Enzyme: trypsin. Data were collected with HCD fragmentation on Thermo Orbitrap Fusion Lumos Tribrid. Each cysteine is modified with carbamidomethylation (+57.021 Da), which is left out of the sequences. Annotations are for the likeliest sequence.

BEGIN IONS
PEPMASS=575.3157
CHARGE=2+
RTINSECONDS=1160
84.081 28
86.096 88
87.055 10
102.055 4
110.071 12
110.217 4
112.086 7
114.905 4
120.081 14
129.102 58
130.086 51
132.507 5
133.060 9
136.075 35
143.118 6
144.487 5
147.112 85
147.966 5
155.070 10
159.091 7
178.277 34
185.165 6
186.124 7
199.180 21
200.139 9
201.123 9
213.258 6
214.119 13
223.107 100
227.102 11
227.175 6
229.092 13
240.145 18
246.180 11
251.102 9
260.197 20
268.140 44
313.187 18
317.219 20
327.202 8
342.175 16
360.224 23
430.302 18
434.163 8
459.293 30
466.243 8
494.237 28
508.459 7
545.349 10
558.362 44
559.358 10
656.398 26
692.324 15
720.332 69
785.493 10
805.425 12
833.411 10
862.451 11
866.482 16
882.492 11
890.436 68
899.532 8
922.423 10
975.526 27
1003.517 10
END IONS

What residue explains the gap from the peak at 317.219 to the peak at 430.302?
Here the gap is 113.083, a match for leucine or isoleucine (L/I) with its residue mass of 113.084.

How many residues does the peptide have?
Residues: 10.

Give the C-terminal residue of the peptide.
K (lysine).

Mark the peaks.
84.081 [immonium K-17], 86.096 [immonium L/I], 102.055 [immonium E], 112.086 [immonium R-17], 129.102 [y1-18], 130.086 [y1-17], 147.112 [y1], 227.102 [internal-PE], 240.145 [a2], 260.197 [y2], 268.140 [b2], 317.219 [y3], 430.302 [y4], 466.243 [a4], 494.237 [b4], 656.398 [y6], 720.332 [b6], 805.425 [a7], 833.411 [b7], 882.492 [y8], 890.436 [b8], 975.526 [a9], 1003.517 [b9]

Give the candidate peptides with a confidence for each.
#1 [Gln->pyro-Glu]-QRPEPELGLK 99%

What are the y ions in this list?
y1, y2, y3, y4, y6 and y8.

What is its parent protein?
Solute carrier family 38 member 10 (SLC38A10, Q9HBR0), residues 1014 to 1023.